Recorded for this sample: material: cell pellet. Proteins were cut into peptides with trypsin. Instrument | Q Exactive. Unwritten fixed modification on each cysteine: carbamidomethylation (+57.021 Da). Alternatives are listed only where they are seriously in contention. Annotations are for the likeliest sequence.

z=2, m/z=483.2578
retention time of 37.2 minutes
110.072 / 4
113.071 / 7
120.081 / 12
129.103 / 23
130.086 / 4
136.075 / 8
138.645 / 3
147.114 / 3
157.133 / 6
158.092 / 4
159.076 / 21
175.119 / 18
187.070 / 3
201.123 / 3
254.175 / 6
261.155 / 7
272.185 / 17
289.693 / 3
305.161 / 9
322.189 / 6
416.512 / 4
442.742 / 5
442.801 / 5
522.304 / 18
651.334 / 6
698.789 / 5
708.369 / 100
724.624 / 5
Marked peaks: 120.081 imm. F, 158.092 y(1)-NH3, 159.076 b(2), 175.119 y(1), 187.070 GE internal, 201.123 TV internal, 305.161 y(2)-NH3, 322.189 y(2), 522.304 y(4), 708.369 y(6)
Assignment: TGVGETVFR
Certainty: high
Calculated monoisotopic mass: 964.4978 Da; Mass error: +3.4 ppm; Share of listed intensity explained: 62%; Neutral mass: 964.501 Da; Stretches of unproven order: T1-G2, G4-E5, T6-V7